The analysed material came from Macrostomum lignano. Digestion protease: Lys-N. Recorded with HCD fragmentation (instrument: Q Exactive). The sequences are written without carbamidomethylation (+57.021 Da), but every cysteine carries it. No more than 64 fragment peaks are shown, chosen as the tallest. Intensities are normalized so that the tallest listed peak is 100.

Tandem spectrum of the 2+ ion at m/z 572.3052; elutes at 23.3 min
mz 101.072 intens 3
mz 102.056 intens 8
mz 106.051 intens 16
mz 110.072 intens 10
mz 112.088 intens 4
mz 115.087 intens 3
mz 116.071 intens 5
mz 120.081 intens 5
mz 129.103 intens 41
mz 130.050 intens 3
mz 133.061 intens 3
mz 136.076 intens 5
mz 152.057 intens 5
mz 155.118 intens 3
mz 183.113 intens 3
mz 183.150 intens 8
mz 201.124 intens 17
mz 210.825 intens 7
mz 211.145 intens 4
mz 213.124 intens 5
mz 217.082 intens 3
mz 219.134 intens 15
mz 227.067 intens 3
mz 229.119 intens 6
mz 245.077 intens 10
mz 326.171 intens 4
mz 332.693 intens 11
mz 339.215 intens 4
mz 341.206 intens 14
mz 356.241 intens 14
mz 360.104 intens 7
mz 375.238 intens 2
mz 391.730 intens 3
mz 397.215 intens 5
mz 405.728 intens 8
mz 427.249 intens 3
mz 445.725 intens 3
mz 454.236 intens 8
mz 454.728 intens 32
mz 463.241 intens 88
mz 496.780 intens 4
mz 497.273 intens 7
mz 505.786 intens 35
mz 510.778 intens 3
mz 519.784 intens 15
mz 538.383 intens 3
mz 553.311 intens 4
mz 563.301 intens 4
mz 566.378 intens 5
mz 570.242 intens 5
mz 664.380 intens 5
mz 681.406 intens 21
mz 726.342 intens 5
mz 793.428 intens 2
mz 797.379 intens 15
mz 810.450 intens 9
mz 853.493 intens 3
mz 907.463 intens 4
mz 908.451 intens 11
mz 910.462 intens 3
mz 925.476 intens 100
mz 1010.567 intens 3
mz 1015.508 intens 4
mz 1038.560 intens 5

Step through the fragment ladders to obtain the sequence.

With m/z 572.3052 and charge 2+, the precursor has a neutral mass of 1142.596 Da.

Stepping through the y ions from the C-terminus, beginning from water plus a proton (19.018):
y1 106.051: +87.033 = S
y2 219.134: +113.083 = L/I
y ion 1015.508: +796.374 = an unread stretch
Last y ion to whole peptide (MH+): 128.10 = K

b ladder, starting at 1.007 for a proton, read from the N-terminus:
b ion 356.241: +355.234 = an unread stretch
b ion 566.378: +210.137 = tentatively L/I + P, order unknown
b ion 681.406: +115.028 = D
b ion 810.450: +129.044 = E
b ion 925.476: +115.026 = D
b ion 1038.560: +113.084 = L/I
MH+ less water exceeds the last b ion by 87.03, corresponding to S

b 356.241 plus y 1015.508 differs from the neutral mass plus two protons by 227.14 = tentatively A + R, or L/I + N, or Q + V, order unknown

Result: K[227.14][210.137]DEDLS, incomplete where a mass is shown. Each L may be isoleucine.

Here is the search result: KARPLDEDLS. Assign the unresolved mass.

227.14 = AR (calculated 227.138)
210.137 = PL (calculated 210.137)
The peptide's calculated mass is 1142.593 Da.

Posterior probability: 99%
Explained peaks:
102.056 immonium E
106.051 y1
112.088 immonium R-NH3
183.113 b2-NH3
183.150 int(PL-CO)
201.124 y2-H2O
211.145 int(PL)
217.082 int(DE-CO)
219.134 y2
227.067 int(DE-H2O)
229.119 int(LD)
245.077 int(DE)
326.171 int(PLD)
332.693 b6-NH3(2+)
339.215 b3-NH3
341.206 b6(2+)
356.241 b3
360.104 int(DED)
397.215 b7-NH3(2+)
405.728 b7(2+)
454.236 b8-H2O(2+)
454.728 b8-NH3(2+)
463.241 b8(2+)
510.778 b9-H2O(2+)
519.784 b9(2+)
538.383 a5
563.301 p-H2O(2+)
566.378 b5
570.242 int(PLDED)
664.380 b6-NH3
681.406 b6
793.428 b7-NH3
810.450 b7
907.463 b8-H2O
908.451 b8-NH3
925.476 b8
1010.567 a9
1015.508 y9
1038.560 b9